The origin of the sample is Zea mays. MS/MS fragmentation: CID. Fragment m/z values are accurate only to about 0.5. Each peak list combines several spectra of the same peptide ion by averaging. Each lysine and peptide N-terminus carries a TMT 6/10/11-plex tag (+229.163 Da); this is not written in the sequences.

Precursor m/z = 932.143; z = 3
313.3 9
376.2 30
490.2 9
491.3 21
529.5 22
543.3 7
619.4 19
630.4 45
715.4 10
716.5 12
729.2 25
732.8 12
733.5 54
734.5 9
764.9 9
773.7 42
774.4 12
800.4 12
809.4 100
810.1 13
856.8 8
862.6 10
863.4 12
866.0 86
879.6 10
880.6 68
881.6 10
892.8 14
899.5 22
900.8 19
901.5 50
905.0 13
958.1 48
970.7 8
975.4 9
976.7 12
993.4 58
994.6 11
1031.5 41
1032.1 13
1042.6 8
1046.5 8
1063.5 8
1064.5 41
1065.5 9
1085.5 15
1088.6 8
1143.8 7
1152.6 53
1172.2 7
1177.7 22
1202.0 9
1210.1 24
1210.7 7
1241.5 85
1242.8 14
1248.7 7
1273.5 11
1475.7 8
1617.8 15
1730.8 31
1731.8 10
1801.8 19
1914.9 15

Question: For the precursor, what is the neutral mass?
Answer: Evaluating 3 × (m/z − 1.00728) gives 2793.407 Da.

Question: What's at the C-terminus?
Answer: It is lysine (K).

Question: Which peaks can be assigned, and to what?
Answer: 376.2 y1, 491.3 y2, 619.4 y3, 733.5 y4, 880.6 y5, 993.4 y6, 1064.5 y7, 1177.7 y8, 1248.7 y9, 529.5 b2, 630.4 b3, 970.7 b6, 1085.5 b7, 543.3 b7 2+, 1241.5 b9, 1475.7 b11, 773.7 b12 2+, 1617.8 b13, 809.4 b13 2+, 1730.8 b14, 866.0 b14 2+, 1801.8 b15, 901.5 b15 2+, 1914.9 b16, 958.1 b16 2+, 1031.5 b17 2+, 1088.6 b18 2+, 1152.6 b19 2+, 1210.1 b20 2+, 715.4 y4-H2O, 716.5 y4-NH3, 862.6 y5-H2O, 863.4 y5-NH3, 975.4 y6-H2O, 1046.5 y7-H2O, 764.9 b12-H2O 2+, 800.4 b13-H2O 2+, 1143.8 b19-H2O 2+, 734.5 y4 isotope, 881.6 y5 isotope, 994.6 y6 isotope, 1065.5 y7 isotope, 1731.8 b14 isotope

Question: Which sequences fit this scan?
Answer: WLTPNEDGVSM(ox)AALALM(ox)NQDK
Chance of being right: 99%

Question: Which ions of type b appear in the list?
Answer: b2, b3, b6, b7, b9, b11, b12, b13, b14, b15, b16, b17, b18, b19 and b20.